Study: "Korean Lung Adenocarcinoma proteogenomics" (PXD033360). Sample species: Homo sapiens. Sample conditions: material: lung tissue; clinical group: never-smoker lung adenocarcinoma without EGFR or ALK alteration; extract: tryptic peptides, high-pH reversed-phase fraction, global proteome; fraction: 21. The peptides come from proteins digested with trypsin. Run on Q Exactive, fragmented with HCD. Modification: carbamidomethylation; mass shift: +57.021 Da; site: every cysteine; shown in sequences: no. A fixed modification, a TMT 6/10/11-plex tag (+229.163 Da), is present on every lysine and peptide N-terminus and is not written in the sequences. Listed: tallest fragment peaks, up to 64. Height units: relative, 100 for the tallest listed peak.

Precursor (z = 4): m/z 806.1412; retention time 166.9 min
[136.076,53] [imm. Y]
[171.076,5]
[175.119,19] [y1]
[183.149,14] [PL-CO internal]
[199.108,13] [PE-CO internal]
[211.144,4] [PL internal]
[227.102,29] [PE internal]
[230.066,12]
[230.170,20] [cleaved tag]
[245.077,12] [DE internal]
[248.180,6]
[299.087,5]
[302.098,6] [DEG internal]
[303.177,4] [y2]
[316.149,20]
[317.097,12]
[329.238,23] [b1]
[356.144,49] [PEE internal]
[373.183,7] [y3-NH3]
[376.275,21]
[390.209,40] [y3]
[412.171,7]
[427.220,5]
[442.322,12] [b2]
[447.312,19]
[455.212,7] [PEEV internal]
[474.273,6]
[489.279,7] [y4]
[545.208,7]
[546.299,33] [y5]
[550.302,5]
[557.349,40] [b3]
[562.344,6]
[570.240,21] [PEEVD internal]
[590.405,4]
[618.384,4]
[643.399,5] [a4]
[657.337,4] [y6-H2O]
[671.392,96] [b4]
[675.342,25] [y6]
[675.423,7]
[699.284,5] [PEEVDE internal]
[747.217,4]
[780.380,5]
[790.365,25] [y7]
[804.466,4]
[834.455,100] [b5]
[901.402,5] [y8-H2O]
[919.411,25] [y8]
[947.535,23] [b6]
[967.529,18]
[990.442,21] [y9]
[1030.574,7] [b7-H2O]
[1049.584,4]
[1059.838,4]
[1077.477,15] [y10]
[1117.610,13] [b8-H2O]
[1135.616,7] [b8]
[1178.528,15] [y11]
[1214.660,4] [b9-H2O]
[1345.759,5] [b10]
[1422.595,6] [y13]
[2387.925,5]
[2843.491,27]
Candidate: VLDNYLTSPLPEEVDETSAEDEGVSQR (firm, 99%)
Monoisotopic mass: 3220.5462 Da | From protein: Chloride intracellular channel protein 1 (CLIC1, O00299) | Organism: Homo sapiens | Observed mass: 3220.536 Da | Residues the ladder does not order: T7-S8, P9-L10, P11-V14, D15-E16